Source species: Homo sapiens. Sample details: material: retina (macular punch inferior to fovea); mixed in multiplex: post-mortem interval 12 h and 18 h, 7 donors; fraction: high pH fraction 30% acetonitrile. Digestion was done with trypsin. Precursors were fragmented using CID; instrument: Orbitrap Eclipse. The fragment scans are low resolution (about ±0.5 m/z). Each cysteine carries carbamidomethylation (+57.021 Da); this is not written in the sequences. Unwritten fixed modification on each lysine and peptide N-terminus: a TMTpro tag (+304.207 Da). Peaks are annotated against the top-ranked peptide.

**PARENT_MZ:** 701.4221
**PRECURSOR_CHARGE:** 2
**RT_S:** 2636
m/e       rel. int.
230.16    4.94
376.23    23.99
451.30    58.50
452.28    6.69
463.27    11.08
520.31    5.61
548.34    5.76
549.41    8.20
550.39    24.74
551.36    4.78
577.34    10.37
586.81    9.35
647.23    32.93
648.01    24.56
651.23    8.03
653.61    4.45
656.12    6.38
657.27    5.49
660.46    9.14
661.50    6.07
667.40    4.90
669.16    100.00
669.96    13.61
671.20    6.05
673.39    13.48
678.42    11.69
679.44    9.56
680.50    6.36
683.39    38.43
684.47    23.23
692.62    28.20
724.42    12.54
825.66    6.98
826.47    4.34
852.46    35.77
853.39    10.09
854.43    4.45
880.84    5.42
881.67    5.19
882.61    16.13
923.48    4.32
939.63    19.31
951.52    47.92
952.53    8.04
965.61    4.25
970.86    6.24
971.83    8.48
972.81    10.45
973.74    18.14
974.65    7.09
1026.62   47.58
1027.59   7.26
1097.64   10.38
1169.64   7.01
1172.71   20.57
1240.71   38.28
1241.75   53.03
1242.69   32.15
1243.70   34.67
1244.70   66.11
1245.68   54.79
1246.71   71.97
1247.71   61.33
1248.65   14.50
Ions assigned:
y1	451.30
y2	550.39
y3	678.42
y4	825.66
y5	882.61
y6	939.63
y7	1026.62
b1	376.23
b2	463.27
b3	520.31
b4	577.34
b5	724.42
b6	852.46
b7	951.52
y3-H2O	660.46
a7	923.48
parent-H2O 2+	692.62
y1 iso1	452.28
y2 iso1	551.36
y4 iso1	826.47
b6 iso1	853.39
b7 iso1	952.53
y7 iso1	1027.59
Putative peptide: ASGGFQVK [0.99]
Modified residues: only the fixed ones
Calculated mass: 1400.8273 Da
Bonds covered: 7 of 7
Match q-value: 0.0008
Species: Homo sapiens
Order not fixed by the main ion series: none